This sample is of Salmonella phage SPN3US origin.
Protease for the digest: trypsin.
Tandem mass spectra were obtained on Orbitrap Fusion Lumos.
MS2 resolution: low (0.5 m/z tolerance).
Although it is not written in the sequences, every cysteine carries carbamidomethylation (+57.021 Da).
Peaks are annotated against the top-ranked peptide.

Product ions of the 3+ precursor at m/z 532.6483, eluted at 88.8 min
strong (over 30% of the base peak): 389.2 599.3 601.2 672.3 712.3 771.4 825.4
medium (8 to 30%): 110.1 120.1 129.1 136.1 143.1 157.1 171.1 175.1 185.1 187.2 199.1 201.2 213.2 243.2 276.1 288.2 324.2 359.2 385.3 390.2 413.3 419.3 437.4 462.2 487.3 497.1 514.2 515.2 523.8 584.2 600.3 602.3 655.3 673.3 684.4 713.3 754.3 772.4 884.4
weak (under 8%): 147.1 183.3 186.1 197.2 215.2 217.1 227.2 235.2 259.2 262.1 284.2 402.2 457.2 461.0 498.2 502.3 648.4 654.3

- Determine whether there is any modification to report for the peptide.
  Yes, namely oxidation on M1.

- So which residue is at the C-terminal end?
  R = arginine.

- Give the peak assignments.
  a_1 (120.1), y_1 (175.1), b_2 (276.1), y_2 (288.2), y_3 (359.2), b_3 (389.2), b_3 13C (390.2), b_7++ (413.3), y_4 (487.3), y_5-NH3 (584.2), b_5 (599.3), b_5 13C (600.3), y_5 (601.2), y_5 13C (602.3), y_6-H2O (654.3), y_6-NH3 or b_12++ (655.3), y_6 (672.3), y_6 13C (673.3), a_6 (684.4), b_6 (712.3), b_6 13C (713.3), y_7 (771.4), y_7 13C (772.4), b_7 (825.4), y_8 (884.4)

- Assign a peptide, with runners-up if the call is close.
  1) M[Oxidation]QLPLILVANQALR 0.99